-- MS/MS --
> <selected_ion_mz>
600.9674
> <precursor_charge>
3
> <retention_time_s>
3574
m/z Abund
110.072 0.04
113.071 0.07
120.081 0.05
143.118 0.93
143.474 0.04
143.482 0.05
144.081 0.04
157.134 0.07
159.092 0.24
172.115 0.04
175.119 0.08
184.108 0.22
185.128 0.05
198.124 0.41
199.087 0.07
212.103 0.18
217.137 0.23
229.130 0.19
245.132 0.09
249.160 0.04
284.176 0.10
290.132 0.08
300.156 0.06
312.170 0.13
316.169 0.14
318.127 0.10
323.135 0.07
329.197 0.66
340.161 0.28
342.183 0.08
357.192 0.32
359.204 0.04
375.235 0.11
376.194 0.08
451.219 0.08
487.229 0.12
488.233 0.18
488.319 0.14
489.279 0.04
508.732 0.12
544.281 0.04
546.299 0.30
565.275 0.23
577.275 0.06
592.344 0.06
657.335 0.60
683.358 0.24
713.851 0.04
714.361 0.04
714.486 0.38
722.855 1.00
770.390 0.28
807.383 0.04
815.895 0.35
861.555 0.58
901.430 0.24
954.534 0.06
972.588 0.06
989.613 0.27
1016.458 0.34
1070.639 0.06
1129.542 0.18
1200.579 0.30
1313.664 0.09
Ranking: {"(+57.02)-LWMIALDMSHGINSR": 0.70}
Neutral mass: 1799.880 Da
Marked peaks: {"immonium H": 110.072, "a1": 143.118, "int(IA-CO)": 157.134, "immonium W": 159.092, "y1": 175.119, "int(IA)": 185.128, "int(MI-CO)": 217.137, "int(MI)": 245.132, "int(WM-CO)": 290.132, "int(ALD)": 300.156, "int(MIA)": 316.169, "int(WM)": 318.127, "a2": 329.197, "y6++": 342.183, "b2": 357.192, "y3": 376.194, "y8++": 451.219, "b3": 488.233, "y4": 489.279, "y9++": 508.732, "y5": 546.299, "y10++": 565.275, "y12++": 657.335, "y6": 683.358, "y13-H2O++": 713.851, "y13++": 722.855, "y7": 770.390, "y14-NH3++": 807.383, "y14++": 815.895, "y8": 901.430, "y9": 1016.458, "y10": 1129.542, "y11": 1200.579, "y12": 1313.664}

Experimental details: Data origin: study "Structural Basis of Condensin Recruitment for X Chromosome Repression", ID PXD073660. Biological source: Caenorhabditis elegans. Sample conditions: treatment: BS3 cross-linking; dose: 0.5 mM BS3; extract: in-gel trypsin digest of cross-linked bands. Proteins were subjected to digestion with trypsin. The instrument used was Orbitrap Ascend.